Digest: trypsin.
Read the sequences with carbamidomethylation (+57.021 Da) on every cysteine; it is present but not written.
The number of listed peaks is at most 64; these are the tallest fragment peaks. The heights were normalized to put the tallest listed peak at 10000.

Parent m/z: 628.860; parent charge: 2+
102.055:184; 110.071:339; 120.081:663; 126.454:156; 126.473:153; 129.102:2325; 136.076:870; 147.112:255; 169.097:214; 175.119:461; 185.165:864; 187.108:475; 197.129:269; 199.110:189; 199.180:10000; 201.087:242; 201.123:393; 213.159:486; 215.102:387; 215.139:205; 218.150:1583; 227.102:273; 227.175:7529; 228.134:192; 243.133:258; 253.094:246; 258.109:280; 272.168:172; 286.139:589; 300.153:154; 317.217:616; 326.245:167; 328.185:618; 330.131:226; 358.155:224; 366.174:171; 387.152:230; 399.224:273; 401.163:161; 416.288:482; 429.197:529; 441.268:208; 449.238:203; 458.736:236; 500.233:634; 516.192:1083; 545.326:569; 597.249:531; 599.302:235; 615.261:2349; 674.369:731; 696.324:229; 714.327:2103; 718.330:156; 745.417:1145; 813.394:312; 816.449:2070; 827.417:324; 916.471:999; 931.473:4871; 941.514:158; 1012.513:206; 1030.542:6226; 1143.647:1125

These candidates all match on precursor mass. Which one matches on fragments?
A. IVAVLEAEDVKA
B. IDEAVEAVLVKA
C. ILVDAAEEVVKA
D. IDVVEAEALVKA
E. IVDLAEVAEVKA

C; ILVDAAEEVVKA. Looking at matched b and y ions, we get 4 for A, 6 for B, 13 for C, 5 for D and 8 for E.

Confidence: high
Marked peaks:
102.06: Imm-E
185.17: internal-LV-CO
187.11: internal-VD-CO
199.18: a2
201.09: internal-AE
201.12: y2-NH3
213.16: internal-LV
215.10: internal-VD
218.15: y2
227.18: b2
258.11: internal-DAA
286.14: internal-VDA
317.22: y3
326.25: b3
328.19: internal-LVD
330.13: internal-AEE
387.15: internal-DAAE
399.22: internal-LVDA
416.29: y4
429.20: internal-AEEV
441.27: b4
545.33: y5
674.37: y6
745.42: y7
816.45: y8
931.47: y9
1012.51: y10-H2O
1030.54: y10
1143.65: y11